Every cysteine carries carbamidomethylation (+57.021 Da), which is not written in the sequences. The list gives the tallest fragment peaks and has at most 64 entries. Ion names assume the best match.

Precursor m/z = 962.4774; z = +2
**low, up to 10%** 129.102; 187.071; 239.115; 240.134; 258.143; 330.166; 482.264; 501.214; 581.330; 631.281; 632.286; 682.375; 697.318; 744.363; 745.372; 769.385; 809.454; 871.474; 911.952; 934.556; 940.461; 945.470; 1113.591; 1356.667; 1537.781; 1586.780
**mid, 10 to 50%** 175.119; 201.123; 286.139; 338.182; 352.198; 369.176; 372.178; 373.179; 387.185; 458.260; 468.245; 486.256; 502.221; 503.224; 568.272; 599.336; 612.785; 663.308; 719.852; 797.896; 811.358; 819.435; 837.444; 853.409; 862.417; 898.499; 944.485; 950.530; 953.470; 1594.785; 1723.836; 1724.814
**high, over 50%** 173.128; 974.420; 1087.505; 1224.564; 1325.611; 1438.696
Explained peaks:
mz,ion
173.128,a2
175.119,y1
187.071,int(EG)
201.123,b2
239.115,int(TH)
286.139,int(VEG)
330.166,b3
338.182,y2
352.198,int(LTH)
369.176,b4-H2O
387.185,b4
458.260,a5
468.245,b5-H2O
486.256,b5
568.272,y4
581.330,b6-H2O
599.336,b6
612.785,y9 2+
663.308,y10 2+
682.375,b7-H2O
697.318,y5
719.852,y11 2+
769.385,y12 2+
797.896,y13 2+
809.454,a8
811.358,y6
819.435,b8-H2O
837.444,b8
853.409,y14-H2O 2+
862.417,y14 2+
911.952,y15 2+
950.530,b9
953.470,prec-H2O 2+
974.420,y7
1087.505,y8
1113.591,b10
1224.564,y9
1325.611,y10
1356.667,b12
1438.696,y11
1586.780,b14
1594.785,y13
1723.836,y14
Likeliest peptide: TVEGVLTHIYNETEYR 0.99
PTMs: none
Chemical formula: C85H130N22O29
Error: +1.5 ppm
Explained intensity: 83%
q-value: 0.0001

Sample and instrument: Conditions of this sample: organism: Metallosphaera javensis; material: whole cells; treatment: none (host monoculture). Enzyme: trypsin. Instrument and fragmentation method: Orbitrap Exploris 480, HCD.